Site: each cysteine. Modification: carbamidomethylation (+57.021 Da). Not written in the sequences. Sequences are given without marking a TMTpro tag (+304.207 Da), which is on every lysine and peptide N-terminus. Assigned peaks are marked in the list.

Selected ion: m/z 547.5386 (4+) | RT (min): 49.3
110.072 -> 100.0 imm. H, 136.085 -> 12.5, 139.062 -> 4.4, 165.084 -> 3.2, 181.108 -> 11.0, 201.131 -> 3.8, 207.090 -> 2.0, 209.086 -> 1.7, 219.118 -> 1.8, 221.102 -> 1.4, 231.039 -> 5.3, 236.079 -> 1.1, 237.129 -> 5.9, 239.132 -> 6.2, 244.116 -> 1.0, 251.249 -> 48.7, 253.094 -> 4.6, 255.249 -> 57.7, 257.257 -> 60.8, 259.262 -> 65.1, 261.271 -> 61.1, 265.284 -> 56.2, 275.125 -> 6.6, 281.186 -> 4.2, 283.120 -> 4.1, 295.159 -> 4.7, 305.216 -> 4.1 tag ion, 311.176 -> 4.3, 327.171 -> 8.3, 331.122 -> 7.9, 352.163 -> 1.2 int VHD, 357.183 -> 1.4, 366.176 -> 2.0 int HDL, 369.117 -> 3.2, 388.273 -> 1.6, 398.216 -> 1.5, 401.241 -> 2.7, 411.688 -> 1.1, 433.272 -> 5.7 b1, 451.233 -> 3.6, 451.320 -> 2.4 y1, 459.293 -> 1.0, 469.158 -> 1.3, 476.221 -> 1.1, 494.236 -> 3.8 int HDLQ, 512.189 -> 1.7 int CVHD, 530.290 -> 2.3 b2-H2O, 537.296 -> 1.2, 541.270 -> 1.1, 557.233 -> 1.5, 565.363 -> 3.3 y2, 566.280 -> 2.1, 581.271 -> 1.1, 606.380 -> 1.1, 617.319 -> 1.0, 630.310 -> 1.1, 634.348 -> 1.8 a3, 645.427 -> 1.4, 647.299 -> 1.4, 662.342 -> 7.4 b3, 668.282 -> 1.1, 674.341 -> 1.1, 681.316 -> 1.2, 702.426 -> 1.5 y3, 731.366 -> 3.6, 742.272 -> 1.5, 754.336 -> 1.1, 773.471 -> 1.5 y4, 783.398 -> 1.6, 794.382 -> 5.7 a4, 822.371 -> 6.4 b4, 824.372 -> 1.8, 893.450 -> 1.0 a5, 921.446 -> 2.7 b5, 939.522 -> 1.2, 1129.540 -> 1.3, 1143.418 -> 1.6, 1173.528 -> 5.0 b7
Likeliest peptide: QDNCVHDLQAHNK (high, 99%)
PTMs: only the fixed ones; Theoretical neutral mass: 2186.1148 Da; Mass error: +4.8 ppm; Bond coverage: 9 of 12; Protein's organism: Cricetulus griseus

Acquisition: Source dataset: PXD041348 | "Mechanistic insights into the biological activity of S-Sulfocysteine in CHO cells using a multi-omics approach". Sample species: Cricetulus griseus. Recorded for this sample: run type: fraction series; strain: CHO-K1 GS; material: cells; extract: tryptic peptides, high pH reversed-phase fraction; fraction: fraction 2. Proteins were subjected to digestion with trypsin. The spectra were recorded on timsTOF Pro.